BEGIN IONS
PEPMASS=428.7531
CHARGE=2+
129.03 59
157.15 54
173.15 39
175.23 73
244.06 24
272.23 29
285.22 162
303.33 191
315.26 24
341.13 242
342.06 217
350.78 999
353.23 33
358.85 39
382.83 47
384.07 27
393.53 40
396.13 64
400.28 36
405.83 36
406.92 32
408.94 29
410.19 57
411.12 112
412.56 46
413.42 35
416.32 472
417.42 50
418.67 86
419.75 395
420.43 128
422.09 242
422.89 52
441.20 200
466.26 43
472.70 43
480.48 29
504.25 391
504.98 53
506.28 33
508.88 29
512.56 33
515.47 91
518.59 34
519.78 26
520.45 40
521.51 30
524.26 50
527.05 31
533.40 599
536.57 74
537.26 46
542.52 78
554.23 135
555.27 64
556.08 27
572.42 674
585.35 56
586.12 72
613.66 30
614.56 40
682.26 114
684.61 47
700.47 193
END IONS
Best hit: GVQGVLQR (confident)
Modifications: none
Calculated mass: 855.4926 Da
Intensity explained: 50%
Bond coverage: 6 of 7
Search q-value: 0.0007
Precursor neutral mass: 855.492 Da
Annotated peaks: y1 = 175.23; b3 = 285.22; y2 = 303.33; y6^2+ = 350.78; y3 = 416.32; y3 iso1 = 417.42; precursor-H2O^2+ = 419.75; b5 = 441.20; y4 = 515.47; b6 = 554.23; b6 iso1 = 555.27; y5 = 572.42; b7 = 682.26; y6 = 700.47

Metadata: Protein cleavage by trypsin. MS2 resolution: low (0.5 m/z tolerance).